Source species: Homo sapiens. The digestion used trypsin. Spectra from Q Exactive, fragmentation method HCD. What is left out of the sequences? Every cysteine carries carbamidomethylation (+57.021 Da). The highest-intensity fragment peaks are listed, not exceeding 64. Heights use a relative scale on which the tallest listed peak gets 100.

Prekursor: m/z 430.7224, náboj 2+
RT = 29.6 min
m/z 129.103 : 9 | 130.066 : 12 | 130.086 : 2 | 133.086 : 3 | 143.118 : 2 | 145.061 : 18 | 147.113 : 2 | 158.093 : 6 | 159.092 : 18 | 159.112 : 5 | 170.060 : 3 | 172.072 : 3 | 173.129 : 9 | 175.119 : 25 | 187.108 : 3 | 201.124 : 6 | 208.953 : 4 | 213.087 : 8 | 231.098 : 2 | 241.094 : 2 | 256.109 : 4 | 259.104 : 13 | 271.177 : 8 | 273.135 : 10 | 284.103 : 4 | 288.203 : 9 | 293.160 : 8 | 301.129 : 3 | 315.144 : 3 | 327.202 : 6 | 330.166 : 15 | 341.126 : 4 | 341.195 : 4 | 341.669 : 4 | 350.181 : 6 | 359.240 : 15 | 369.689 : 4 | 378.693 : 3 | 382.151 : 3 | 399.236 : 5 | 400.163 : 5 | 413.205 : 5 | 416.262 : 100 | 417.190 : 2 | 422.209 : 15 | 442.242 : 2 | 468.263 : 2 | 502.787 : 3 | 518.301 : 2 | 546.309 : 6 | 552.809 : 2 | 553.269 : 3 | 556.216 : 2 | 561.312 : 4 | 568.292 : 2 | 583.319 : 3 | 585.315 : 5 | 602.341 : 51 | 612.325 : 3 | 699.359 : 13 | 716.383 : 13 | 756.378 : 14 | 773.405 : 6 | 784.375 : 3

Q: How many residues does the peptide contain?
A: 8 residues.

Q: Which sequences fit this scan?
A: SGNWGALR - 0.99

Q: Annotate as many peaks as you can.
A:
175.119,y1
288.203,y2
359.240,y3
416.262,y4
602.341,y5
716.383,y6
773.405,y7
145.061,b2
259.104,b3
158.093,y1-NH3
271.177,y2-NH3
399.236,y4-NH3
585.315,y5-NH3
293.160,y5-NH3²⁺
699.359,y6-NH3
350.181,y6-NH3²⁺
756.378,y7-NH3
378.693,y7-NH3²⁺
241.094,b3-H2O
556.216,b6-NH3
422.209,parent-NH3²⁺
172.072,internal GN
273.135,internal NW-CO
301.129,internal NW
315.144,internal WGA
159.092,Imm-W

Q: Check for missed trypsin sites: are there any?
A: There are none.

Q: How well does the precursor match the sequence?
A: The m/z calculates to 430.7223, so the error is +0.2 ppm.

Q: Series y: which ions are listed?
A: y1, y2, y3, y4, y5, y6 and y7.